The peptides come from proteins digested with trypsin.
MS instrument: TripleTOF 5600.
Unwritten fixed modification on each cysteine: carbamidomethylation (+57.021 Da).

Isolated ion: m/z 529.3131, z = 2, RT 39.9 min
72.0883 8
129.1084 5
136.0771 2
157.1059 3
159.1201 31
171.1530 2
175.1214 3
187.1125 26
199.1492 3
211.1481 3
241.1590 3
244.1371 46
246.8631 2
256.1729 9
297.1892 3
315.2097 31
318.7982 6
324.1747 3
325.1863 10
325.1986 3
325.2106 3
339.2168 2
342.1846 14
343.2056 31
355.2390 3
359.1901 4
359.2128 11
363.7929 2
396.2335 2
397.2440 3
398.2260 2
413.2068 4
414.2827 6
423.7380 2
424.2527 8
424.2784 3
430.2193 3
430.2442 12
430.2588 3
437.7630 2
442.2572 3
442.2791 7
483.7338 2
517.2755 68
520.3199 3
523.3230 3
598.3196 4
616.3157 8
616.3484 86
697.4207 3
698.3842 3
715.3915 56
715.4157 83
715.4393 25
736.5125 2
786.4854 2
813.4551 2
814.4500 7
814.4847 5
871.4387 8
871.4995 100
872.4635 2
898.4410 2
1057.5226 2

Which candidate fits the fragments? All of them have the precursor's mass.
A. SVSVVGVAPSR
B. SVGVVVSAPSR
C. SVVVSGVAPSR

B fits best. b and y ions that find a matching peak: 6 for A, 12 for B and 5 for C.

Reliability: near certain, 99%
Assignments: 871.4995: y9+, 616.3484: y6+, 715.4157: y7+, 517.2755: y5+, 244.1371: b3+, 343.2056: b4+, 159.1201: a2+, 315.2097: a4+, 187.1125: b2+, 342.1846: y3-NH3+, 430.2442: y4+, 359.2128: y3+, 325.1863: b4-H2O+, 256.1729: int VGV, 424.2527: b5-H2O+, 814.4847: y8+, 413.2068: y4-NH3+, 598.3196: y6-H2O+, 442.2572: b5+, 175.1214: y1+, 523.3230: b6-H2O+, 355.2390: int VGVV, 199.1492: int VV, 697.4207: y7-H2O+, 520.3199: parent-H2O++, 698.3842: y7-NH3+, 171.1530: int VV-CO